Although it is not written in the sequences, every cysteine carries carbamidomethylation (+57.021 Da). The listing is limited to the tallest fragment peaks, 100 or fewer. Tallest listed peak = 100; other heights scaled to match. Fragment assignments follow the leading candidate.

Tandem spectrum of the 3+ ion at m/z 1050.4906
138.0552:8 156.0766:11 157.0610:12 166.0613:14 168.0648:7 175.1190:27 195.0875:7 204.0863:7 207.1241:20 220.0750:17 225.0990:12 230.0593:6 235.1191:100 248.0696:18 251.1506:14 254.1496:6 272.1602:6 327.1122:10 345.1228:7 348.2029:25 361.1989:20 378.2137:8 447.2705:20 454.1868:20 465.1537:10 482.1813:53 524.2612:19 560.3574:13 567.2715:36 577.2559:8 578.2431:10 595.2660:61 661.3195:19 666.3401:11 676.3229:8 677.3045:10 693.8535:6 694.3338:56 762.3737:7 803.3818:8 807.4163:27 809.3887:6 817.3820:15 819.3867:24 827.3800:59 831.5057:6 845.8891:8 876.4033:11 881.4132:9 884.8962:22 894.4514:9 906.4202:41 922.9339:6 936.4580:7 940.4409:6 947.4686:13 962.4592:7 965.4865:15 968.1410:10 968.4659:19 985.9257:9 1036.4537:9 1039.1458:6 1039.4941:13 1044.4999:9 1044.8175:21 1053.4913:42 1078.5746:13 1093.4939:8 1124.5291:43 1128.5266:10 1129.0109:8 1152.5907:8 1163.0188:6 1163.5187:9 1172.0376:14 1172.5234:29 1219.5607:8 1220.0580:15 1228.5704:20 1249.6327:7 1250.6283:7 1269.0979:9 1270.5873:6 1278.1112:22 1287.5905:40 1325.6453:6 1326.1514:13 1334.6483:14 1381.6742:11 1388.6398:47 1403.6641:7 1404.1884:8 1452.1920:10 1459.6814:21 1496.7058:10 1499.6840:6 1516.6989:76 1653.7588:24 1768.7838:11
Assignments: [(175.1190, "y1"), (195.0875, "int. HG"), (207.1241, "int. PH-CO"), (220.0750, "a2"), (230.0593, "b2-H2O"), (235.1191, "int. PH"), (248.0696, "b2"), (251.1506, "int. HL"), (254.1496, "int. LSA-H2O"), (272.1602, "int. LSA"), (327.1122, "b3-H2O"), (345.1228, "b3"), (348.2029, "int. PHL"), (361.1989, "y2"), (447.2705, "int. PHLV"), (454.1868, "a4"), (482.1813, "b4"), (524.2612, "y3"), (560.3574, "int. PHLVL"), (567.2715, "a5"), (577.2559, "b5-H2O"), (595.2660, "b5"), (661.3195, "y4"), (666.3401, "a6"), (676.3229, "b6-H2O"), (694.3338, "b6"), (762.3737, "y5"), (807.4163, "b7"), (817.3820, "b15^2+"), (819.3867, "y6"), (827.3800, "y14^2+"), (845.8891, "b16^2+"), (881.4132, "b17^2+"), (884.8962, "y15^2+"), (894.4514, "b8"), (906.4202, "y7"), (922.9339, "b18-H2O^2+"), (947.4686, "b9-H2O"), (965.4865, "b9"), (968.1410, "y26^3+"), (985.9257, "y17^2+"), (1036.4537, "y18^2+"), (1044.8175, "prec-NH3^3+"), (1053.4913, "y8"), (1078.5746, "b10"), (1124.5291, "y9"), (1163.0188, "y21-H2O^2+"), (1163.5187, "y21-NH3^2+"), (1172.0376, "y21^2+"), (1219.5607, "y22-H2O^2+"), (1220.0580, "y22-NH3^2+"), (1228.5704, "y22^2+"), (1269.0979, "y23-H2O^2+"), (1278.1112, "y23^2+"), (1287.5905, "y10"), (1325.6453, "y24-H2O^2+"), (1326.1514, "y24-H2O^2+ 13C"), (1334.6483, "y24^2+"), (1381.6742, "b13"), (1388.6398, "y11"), (1459.6814, "y12"), (1496.7058, "b14"), (1499.6840, "y13-NH3"), (1516.6989, "y13"), (1653.7588, "y14"), (1768.7838, "y15")]
Peptide: CSPHLVLSALTSDN(+0.98)HGATYAFSGTHYWR
Estimated probability: 0.99
PTMs: deamidation on N14; Chemical formula: C140H201N39O43S; Calculated mass: 3148.4461 Da; Intensity explained: 81%; Bonds covered: 25 of 27; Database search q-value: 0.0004; Source protein: Hemopexin (HPX, P02790); Location: 257-284; Taxon: Homo sapiens; Residues the ladder does not order: C1-S2, S12-D13

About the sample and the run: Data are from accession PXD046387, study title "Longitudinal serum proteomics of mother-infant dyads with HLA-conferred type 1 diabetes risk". The sample was taken from Homo sapiens. Conditions of this sample: material: serum; clinical group: HLA-conferred type 1 diabetes risk; time: time of delivery. Digestion enzyme: trypsin. Tandem mass spectra were obtained on Q Exactive HF by means of HCD fragmentation.